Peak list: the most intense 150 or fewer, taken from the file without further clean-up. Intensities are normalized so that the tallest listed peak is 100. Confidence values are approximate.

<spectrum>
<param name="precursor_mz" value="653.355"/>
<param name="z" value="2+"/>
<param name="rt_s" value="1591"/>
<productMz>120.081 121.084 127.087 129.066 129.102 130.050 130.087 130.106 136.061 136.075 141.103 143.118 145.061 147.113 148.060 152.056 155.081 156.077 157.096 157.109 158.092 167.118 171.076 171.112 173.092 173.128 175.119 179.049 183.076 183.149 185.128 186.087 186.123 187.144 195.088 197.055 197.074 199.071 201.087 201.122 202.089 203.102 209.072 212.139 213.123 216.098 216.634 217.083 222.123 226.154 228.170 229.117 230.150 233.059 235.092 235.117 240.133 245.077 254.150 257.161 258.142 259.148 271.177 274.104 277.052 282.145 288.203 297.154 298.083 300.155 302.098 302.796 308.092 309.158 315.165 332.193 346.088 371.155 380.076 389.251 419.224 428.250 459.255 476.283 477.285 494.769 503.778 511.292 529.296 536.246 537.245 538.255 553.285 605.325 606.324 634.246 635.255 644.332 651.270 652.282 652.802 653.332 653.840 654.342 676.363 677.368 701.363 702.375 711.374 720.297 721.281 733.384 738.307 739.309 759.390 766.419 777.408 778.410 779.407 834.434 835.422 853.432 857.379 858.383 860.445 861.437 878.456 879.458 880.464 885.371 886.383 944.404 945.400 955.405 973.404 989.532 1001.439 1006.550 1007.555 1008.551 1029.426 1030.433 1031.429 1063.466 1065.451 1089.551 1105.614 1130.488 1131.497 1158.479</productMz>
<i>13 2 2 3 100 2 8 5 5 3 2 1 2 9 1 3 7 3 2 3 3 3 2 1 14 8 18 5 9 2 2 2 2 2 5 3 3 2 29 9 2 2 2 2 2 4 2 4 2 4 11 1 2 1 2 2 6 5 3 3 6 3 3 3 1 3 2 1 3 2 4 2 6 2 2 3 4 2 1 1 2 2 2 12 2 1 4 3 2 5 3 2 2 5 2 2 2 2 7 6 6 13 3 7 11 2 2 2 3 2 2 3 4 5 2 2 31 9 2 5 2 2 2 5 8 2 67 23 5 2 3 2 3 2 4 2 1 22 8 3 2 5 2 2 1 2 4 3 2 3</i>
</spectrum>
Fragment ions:
| m/z | ion |
|---|---|
| 143.118 | int AV-CO |
| 157.109 | y1-H2O |
| 158.092 | y1-NH3 |
| 171.112 | int AV |
| 173.092 | a2 |
| 175.119 | y1 |
| 183.076 | b2-H2O |
| 199.071 | int ES-H2O |
| 201.087 | b2 |
| 202.089 | b2 iso1 |
| 203.102 | int TT |
| 212.139 | int KT-H2O |
| 217.083 | int ES |
| 228.170 | int VK |
| 230.150 | int KT |
| 271.177 | y2-NH3 |
| 282.145 | b3-H2O |
| 288.203 | y2 |
| 300.155 | b3 |
| 389.251 | y3 |
| 428.250 | b4 |
| 459.255 | y4-NH3 |
| 476.283 | y4 |
| 477.285 | y4 iso1 |
| 494.769 | y9-H2O 2+ |
| 503.778 | y9 2+ |
| 511.292 | b5-H2O |
| 529.296 | b5 |
| 605.325 | y5 |
| 606.324 | y5 iso1 |
| 676.363 | y6 |
| 677.368 | y6 iso1 |
| 777.408 | y7 |
| 778.410 | y7 iso1 |
| 779.407 | y7 iso2 |
| 860.445 | y8-H2O |
| 861.437 | y8-NH3 |
| 878.456 | y8 |
| 879.458 | y8 iso1 |
| 880.464 | y8 iso2 |
| 989.532 | y9-NH3 |
| 1006.550 | y9 |
| 1007.555 | y9 iso1 |
| 1008.551 | y9 iso2 |
| 1105.614 | y10 |
Peptide: EAVKTTAESTLR
Posterior probability: 99%
Monoisotopic mass: 1304.6936 Da
Matched intensity: 44%
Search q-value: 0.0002
Precursor neutral mass: 1304.695 Da
Residues whose order the peaks leave open: E1-A2
Another precursor seems to contribute: RTYDDSFSGQK/2 at m/z 652.30, with y1 147.113, y3 332.193, y4 419.224, b4 536.246, b5 651.270, b6 738.307, b7 885.371, b9 1029.426

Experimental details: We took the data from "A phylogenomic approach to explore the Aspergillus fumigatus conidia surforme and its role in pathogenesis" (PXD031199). Sample conditions: material: conidial surface peptides (trypsin shaving); medium: potato dextrose agar. The proteins were cleaved with trypsin. Spectra from Q Exactive HF.